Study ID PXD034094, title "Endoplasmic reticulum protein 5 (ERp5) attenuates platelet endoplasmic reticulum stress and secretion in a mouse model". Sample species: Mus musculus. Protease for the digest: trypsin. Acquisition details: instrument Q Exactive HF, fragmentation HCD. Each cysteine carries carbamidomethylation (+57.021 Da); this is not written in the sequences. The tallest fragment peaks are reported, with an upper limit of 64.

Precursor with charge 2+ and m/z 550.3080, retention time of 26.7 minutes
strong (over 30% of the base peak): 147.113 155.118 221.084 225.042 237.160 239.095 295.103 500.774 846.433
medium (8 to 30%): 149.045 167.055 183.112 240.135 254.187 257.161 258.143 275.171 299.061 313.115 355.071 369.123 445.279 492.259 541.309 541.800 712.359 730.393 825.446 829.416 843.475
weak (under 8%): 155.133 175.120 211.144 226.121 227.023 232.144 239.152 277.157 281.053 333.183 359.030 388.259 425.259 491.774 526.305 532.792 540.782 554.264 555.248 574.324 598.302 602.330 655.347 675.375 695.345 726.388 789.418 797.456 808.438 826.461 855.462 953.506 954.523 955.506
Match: (+26)-VKGNTEGLQK
How sure: 80%
Next best: none
Fragment annotation: 147.11 -> y(1), 237.16 -> b(2)-NH3, 254.19 -> b(2), 257.16 -> y(2)-H2O, 258.14 -> y(2)-NH3, 275.17 -> y(2), 388.26 -> y(3), 445.28 -> y(4), 526.31 -> b(5), 541.31 -> prec-H2O^2+, 541.80 -> prec-NH3^2+, 574.32 -> y(5), 655.35 -> b(6), 675.38 -> y(6), 695.35 -> b(7)-NH3, 712.36 -> b(7), 789.42 -> y(7), 797.46 -> a(8), 825.45 -> b(8), 829.42 -> y(8)-NH3, 846.43 -> y(8), 953.51 -> b(9)